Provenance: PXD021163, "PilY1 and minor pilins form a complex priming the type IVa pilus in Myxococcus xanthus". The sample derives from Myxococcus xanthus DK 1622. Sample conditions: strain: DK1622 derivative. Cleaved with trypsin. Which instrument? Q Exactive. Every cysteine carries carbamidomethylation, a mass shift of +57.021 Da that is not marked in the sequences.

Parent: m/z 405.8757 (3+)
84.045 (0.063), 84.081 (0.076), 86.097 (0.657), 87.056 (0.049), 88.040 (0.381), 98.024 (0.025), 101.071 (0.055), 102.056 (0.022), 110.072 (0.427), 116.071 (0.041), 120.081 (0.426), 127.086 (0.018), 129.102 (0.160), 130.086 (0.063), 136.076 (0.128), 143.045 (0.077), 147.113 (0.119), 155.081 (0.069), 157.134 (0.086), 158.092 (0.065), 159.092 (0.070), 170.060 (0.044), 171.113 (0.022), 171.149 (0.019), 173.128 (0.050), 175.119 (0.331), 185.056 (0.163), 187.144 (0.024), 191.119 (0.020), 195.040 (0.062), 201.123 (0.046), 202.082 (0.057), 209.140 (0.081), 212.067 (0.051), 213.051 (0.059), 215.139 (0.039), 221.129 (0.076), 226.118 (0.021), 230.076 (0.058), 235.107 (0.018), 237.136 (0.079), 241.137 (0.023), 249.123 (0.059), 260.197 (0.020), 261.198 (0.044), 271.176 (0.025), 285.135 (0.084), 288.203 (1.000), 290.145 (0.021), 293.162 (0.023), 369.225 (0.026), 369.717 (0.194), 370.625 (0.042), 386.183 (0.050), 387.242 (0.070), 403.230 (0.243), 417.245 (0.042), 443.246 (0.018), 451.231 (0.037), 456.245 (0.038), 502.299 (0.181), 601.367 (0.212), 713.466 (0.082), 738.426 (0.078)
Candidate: DNTFHVVDLR (confident)
Mods: none
Elemental formula: C53H82N16O17
Precursor mass error: +0.7 ppm
Explained intensity: 71%
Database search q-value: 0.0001
Protein: Sigma-54 dependent transcriptional regulator, Fis family (MXAN_2501, Q1D9F3)
Protein positions: 173-182
Taxon: Myxococcus xanthus
Observed mass: 1214.605 Da
Order taken from the database: D1-N2, T3-F4
Labelled peaks:
288.203  y2+
86.097  imm(L/I)
110.072  imm(H)
120.081  imm(F)
88.040  a1+
175.119  y1+
403.230  y3+
601.367  y5+
369.717  y6++
502.299  y4+
285.135  internal FH
209.140  internal HV-CO
237.136  internal HV
738.426  y6+
221.129  internal TF-CO
158.092  y1-NH3+
249.123  internal TF
213.051  b2-NH3+
230.076  b2+
202.082  a2+
212.067  b2-H2O+
386.183  internal TFH
87.056  imm(N)
451.231  internal HVVD
271.176  y2-NH3+